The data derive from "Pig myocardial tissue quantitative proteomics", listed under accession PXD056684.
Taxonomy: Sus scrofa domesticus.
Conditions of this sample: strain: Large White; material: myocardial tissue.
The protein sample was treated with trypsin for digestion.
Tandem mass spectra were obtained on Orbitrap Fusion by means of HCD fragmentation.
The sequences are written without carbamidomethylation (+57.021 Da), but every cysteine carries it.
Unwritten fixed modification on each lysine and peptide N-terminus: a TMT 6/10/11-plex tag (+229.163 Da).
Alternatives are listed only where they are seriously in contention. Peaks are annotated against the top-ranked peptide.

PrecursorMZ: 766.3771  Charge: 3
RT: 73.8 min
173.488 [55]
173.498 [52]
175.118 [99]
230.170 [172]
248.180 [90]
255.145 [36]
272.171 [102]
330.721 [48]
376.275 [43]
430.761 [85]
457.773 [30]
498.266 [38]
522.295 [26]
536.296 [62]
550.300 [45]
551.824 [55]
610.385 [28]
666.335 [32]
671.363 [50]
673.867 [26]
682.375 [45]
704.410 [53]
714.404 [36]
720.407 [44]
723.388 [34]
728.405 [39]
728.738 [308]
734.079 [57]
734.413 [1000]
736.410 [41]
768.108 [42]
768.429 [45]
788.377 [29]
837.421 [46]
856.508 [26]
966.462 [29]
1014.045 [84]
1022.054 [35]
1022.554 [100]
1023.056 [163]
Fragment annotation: 175.12 y1 +R, 272.17 y2 +P, 498.27 y4 +PE, 837.42 y8, 966.46 y9 +E, 536.30 b6 2+, 666.34 b8 2+ +ME, 255.15 y2-NH3, 610.39 b3-NH3, 230.17 cleaved tag
Interpretation: RLQWEEMEEGGPQPEPR
How sure: probable
Elemental formula: C96[13C]4H154N27[15N]O32S
Calculated monoisotopic mass: 2296.1109 Da
Bond coverage: 6 of 16
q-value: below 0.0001
Organism: Sus scrofa